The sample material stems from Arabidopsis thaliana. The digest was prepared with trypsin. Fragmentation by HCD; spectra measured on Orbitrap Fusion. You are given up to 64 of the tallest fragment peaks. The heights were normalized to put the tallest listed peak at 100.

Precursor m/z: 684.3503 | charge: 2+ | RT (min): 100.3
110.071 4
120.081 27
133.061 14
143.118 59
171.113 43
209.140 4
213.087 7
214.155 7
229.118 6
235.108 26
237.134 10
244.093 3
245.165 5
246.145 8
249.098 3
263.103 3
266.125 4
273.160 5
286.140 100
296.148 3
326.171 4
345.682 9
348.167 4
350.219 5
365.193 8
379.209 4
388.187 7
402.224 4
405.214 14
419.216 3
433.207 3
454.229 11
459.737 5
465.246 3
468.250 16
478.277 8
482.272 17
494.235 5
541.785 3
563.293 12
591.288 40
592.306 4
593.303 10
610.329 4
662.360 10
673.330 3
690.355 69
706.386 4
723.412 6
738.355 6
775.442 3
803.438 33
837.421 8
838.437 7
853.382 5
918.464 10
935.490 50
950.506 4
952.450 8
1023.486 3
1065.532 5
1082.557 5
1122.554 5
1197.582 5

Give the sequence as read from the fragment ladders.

The neutral mass is 1366.686 Da for the 2+ precursor at m/z 684.3503.

From a start of water plus a proton (19.018), the y ions read from the C-terminal end:
y1 133.061: +114.043 = N
y2 246.145: +113.084 = L/I
y4 482.272: +236.127 = a gap that may be H + V (this step gives no order)
y5 610.329: +128.057 = Q
y6 723.412: +113.083 = L/I
y7 838.437: +115.025 = D
y8 935.490: +97.053 = P
y9 1082.557: +147.067 = F
y10 1197.582: +115.025 = D
Gap between the last y ion and the whole peptide (MH+): 170.11 = a gap that may be A + V, or G + L/I (this step gives no order)

b ladder (N-terminus first), start = proton (1.007):
b2 171.113: +170.106 = a gap that may be A + V, or G + L/I (this step gives no order)
b3 286.140: +115.027 = D
b4 433.207: +147.067 = F
b ion 1023.486: +590.279 = a gap (residues unknown)
b ion 1122.554: +99.068 = V
Remainder from the last b ion to MH+ minus water: 227.13 = a gap that may be A + R, or L/I + N, or Q + V (this step gives no order)

Between the cleavages of b 1023.486 and y 482.272, by the precursor mass: 137.06 = H

The steps fix [170.106 Da]DFPDLQHVLN, where a mass stands for residues that they leave open. Read L as L or I.

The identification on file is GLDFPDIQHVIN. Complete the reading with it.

- GL: calculated 170.106, observed 170.106
Calculated mass 1366.688 Da; observed 1366.686 Da.

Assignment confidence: 99%
Matched peaks:
110.071 → immonium H
120.081 → immonium F
133.061 → y1
143.118 → a2
171.113 → b2
209.140 → int HV-CO
213.087 → int PD
229.118 → y2-NH3
235.108 → int DF-CO
237.134 → int HV
246.145 → y2
263.103 → int DF
266.125 → int QH
286.140 → b3
326.171 → int PDI
350.219 → int HVI
365.193 → int QHV
379.209 → int IQH
405.214 → a4
433.207 → b4
454.229 → int PDIQ
459.737 → y8-NH3++
465.246 → y4-NH3
468.250 → y8++
478.277 → int IQHV
482.272 → y4
494.235 → int DIQH
541.785 → y9++
591.288 → int PDIQH
593.303 → y5-NH3
610.329 → y5
690.355 → int PDIQHV
706.386 → y6-NH3
723.412 → y6
838.437 → y7
918.464 → y8-NH3
935.490 → y8
1023.486 → b9
1065.532 → y9-NH3
1082.557 → y9
1122.554 → b10
1197.582 → y10